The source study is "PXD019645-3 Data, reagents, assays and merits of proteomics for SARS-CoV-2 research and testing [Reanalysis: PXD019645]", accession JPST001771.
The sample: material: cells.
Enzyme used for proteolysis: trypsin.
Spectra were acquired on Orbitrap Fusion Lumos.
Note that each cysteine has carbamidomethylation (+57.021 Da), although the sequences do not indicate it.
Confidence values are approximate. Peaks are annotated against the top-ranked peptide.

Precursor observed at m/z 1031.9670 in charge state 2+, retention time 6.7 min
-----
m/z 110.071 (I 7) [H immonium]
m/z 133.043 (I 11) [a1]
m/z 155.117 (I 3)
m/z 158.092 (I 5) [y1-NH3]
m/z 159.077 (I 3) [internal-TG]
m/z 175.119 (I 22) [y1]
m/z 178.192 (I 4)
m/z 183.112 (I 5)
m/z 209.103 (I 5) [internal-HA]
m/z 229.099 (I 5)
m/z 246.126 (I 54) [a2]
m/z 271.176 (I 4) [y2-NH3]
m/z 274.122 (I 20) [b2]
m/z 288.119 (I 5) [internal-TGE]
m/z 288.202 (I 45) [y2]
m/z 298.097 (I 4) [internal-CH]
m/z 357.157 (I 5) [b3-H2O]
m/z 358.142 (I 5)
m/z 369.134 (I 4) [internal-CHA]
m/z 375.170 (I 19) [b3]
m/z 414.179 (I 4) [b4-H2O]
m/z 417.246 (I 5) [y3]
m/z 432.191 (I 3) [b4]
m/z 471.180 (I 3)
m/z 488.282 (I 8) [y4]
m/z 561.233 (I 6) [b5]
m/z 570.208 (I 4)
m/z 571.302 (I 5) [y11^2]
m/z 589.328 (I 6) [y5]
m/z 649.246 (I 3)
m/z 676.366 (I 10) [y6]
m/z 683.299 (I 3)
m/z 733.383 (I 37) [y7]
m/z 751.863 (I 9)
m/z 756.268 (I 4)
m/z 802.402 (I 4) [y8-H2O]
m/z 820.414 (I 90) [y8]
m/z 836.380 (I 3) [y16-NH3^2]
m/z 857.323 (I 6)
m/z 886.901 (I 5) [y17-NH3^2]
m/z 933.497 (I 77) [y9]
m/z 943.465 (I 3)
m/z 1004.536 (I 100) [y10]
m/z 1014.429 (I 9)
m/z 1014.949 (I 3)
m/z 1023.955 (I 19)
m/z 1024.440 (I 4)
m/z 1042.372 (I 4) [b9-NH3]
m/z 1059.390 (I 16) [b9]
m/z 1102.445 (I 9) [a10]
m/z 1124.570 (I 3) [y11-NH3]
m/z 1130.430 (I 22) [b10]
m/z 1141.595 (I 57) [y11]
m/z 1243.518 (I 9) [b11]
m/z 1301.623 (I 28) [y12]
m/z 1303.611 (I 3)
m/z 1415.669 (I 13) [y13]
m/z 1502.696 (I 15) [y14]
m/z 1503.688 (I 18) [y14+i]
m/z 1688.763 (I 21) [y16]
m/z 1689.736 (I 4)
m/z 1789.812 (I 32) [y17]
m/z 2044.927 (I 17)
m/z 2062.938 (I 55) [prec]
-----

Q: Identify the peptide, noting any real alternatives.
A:
  CLTGESNCHALSGSTAELR, 99%

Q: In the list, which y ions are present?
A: y1, y2, y3, y4, y5, y6, y7, y8, y9, y10, y11, y12, y13, y14, y16 and y17.

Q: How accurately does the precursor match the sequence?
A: Compared with the calculated m/z (1031.9677), the error amounts to -0.6 ppm.